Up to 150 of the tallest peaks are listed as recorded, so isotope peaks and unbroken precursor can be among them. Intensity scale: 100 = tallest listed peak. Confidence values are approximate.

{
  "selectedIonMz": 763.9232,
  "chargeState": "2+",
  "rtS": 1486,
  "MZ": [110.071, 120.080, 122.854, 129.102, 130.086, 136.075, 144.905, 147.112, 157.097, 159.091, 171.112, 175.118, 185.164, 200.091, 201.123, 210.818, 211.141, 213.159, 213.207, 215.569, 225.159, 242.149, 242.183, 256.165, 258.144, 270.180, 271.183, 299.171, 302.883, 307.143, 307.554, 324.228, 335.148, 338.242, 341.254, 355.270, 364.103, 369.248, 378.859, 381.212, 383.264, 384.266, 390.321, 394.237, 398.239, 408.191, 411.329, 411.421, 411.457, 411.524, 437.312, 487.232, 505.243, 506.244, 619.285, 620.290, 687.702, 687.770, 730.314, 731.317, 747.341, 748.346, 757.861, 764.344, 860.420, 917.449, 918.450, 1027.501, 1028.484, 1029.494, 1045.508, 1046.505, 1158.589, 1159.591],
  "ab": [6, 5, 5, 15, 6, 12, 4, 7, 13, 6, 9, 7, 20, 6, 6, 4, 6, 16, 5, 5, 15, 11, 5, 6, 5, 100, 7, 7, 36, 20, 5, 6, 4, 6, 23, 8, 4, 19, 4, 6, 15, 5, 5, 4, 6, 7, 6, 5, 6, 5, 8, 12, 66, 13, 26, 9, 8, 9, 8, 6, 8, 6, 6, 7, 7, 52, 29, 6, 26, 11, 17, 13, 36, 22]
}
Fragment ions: 147.11 (y1 +K), 307.14 (y2 +C[Carbamidomethyl]), 408.19 (y3 +T), 505.24 (y4 +P), 619.29 (y5 +N), 747.34 (y6 +Q), 860.42 (y7 +L), 917.45 (y8 +G), 1045.51 (y9 +Q), 1158.59 (y10 +L), 157.10 (b2 +VG), 270.18 (b3 +L), 369.25 (b4 +V), 130.09 (y1-NH3), 487.23 (y4-H2O), 730.31 (y6-NH3), 1027.50 (y9-H2O), 1028.48 (y9-NH3), 129.10 (a2), 242.18 (a3), 341.25 (a4), 171.11 (int(GL)), 185.16 (int(LV-CO)), 213.16 (int(LV)), 242.15 (int(LQ)), 299.17 (int(LQG)), 383.26 (int(GLVL)), 398.24 (int(VLQG)), 271.18 (b3 iso1), 384.27 (int(GLVL) iso1), 506.24 (y4 iso1), 620.29 (y5 iso1), 731.32 (y6-NH3 iso1), 748.35 (y6 iso1), 918.45 (y8 iso1), 1029.49 (y9-NH3 iso1), 1046.51 (y9 iso1), 1159.59 (y10 iso1)
Interpretation: VGLVLQGLQNPTC[Carbamidomethyl]K [99%]
Mods: carbamidomethylation on C13 | Formula: C66H115N19O20S | Calculated mass: 1525.8286 Da | Precursor error: +2.1 ppm | Intensity explained: 73% | From protein: Ribonuclease inhibitor (Rnh1, Q91VI7) | Protein positions: 68-81 | Species: Mus musculus | Termini: one end was not made by the enzyme | Stretches of unproven order: V1-G2

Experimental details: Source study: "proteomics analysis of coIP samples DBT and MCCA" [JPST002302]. organism=Mus musculus. Conditions of this sample: genotype: wild type; treatment: IgG control pull-down. The proteins had been digested by trypsin. The instrument was Q Exactive, and the fragmentation method was HCD.